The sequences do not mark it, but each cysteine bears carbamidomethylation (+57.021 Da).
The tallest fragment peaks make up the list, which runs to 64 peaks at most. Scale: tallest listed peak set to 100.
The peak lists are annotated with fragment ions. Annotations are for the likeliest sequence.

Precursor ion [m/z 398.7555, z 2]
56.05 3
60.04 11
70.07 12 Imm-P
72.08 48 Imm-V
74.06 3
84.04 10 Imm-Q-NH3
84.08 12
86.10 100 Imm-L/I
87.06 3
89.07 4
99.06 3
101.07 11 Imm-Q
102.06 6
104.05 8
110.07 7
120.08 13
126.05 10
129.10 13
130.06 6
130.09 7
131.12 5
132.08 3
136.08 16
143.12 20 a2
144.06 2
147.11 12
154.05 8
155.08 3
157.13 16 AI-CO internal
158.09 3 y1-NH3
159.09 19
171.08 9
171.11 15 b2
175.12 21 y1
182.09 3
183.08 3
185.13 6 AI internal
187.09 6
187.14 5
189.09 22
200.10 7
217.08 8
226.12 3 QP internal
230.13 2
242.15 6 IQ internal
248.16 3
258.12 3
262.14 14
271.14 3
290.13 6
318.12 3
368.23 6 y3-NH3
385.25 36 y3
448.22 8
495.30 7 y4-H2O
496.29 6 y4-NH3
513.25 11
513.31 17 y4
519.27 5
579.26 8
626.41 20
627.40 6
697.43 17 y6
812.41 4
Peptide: VAIQPLR
Match confidence: very high
Modified residues: none
Molecular formula: C36H65N11O9
Calculated mass: 795.4967 Da
Bond coverage: 5 of 6
From protein: Phosphoinositide phospholipase C (MEDL_67255, A0A8S3VD46)
Protein positions: 649-655
Measured neutral mass: 795.496 Da
Stretches of unproven order: P5-L6

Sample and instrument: The biological source of the sample is Mytilus edulis. Experimental condition: material: digestive gland mitochondria; extract: phosphoprotein enrichment; treatment: normoxic control. Enzyme used for proteolysis: trypsin. Instrument of acquisition: Q Exactive.